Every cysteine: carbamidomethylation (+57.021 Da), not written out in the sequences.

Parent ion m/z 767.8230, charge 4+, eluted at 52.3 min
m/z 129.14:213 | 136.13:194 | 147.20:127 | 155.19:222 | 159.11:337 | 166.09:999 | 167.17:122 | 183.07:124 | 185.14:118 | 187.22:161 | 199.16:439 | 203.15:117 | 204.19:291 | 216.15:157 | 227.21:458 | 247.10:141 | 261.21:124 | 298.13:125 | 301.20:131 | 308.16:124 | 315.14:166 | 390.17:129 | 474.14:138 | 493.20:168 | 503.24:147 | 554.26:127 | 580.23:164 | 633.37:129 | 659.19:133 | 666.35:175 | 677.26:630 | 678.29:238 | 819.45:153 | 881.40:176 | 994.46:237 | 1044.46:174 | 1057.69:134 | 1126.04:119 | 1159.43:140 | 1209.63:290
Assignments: 147.20 y1 +K; 204.19 y2 +G; 493.20 y4 +CE; 580.23 y5 +S; 677.26 y6 +P; 881.40 y8 +GF; 1044.46 y9 +Y; 1159.43 y10 +D; 633.37 y16+++; 1057.69 y18++ +SE; 1126.04 y19++ +H; 247.10 b2 +VM[Oxidation]; 129.14 y1-H2O; 315.14 y3-H2O; 136.13 imm Y; 159.11 imm W; 678.29 y6 13C
Candidate: VM[Oxidation]WNTAVHSEFMHDHADYGFPSCEGK
Certainty: high
Mods: oxidation on M2
Formula: C134H186N36O42S3
Calculated mass: 3067.2687 Da
Precursor error: -1.9 ppm
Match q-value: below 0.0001
Source protein: Glutathione reductase, mitochondrial (GSR, P00390)
Residues whose order the peaks leave open: V1-M2, W3-V7, S9-E10, F11-A16, G19-F20, C23-E24

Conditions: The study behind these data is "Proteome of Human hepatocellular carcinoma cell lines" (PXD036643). Sample organism: Homo sapiens. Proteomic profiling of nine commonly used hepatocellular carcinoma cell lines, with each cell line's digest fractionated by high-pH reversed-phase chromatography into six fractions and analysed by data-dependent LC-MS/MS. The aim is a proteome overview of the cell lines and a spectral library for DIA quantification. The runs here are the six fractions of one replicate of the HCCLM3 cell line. The sample: run type: fraction series; strain: HCCLM3; material: cultured cells; health: hepatocellular carcinoma; medium: DMEM with 10% fetal bovine serum; extract: whole-cell lysate tryptic peptides, high-pH reversed-phase fractionated; fraction: 5. Digestion of the proteins employed trypsin. Instrument used: Q Exactive HF. Fragmentation used: HCD. Fragment m/z values are accurate only to about 0.5.